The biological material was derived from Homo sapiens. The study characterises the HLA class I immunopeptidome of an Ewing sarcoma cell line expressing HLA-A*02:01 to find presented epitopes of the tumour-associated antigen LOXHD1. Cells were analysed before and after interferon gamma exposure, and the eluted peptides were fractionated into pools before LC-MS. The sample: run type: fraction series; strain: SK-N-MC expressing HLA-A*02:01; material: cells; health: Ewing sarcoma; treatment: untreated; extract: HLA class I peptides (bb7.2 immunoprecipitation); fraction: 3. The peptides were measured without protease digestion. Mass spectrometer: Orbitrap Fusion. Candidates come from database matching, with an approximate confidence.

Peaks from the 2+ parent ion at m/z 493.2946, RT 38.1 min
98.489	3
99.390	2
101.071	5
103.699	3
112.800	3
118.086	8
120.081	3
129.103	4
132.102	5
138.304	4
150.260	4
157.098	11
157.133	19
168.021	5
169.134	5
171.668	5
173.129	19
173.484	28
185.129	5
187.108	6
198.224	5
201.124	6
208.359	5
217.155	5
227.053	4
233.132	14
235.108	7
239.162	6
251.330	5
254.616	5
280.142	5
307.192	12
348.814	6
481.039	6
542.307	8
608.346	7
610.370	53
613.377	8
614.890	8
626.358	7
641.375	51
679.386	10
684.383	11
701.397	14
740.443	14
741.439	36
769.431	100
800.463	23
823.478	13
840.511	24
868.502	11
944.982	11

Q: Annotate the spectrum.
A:
ion	m/z
imm Q	101.071
y1	118.086
a2	157.133
b2	185.129
y2	217.155
b5	542.307
a6	613.377
b6	641.375
a7	741.439
b7	769.431
a8	840.511
b8	868.502

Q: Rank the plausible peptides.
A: ALNRSVQVV (confidence 0.99)

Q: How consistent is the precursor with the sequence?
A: The error is +3.1 ppm relative to the theoretical m/z of 493.2931.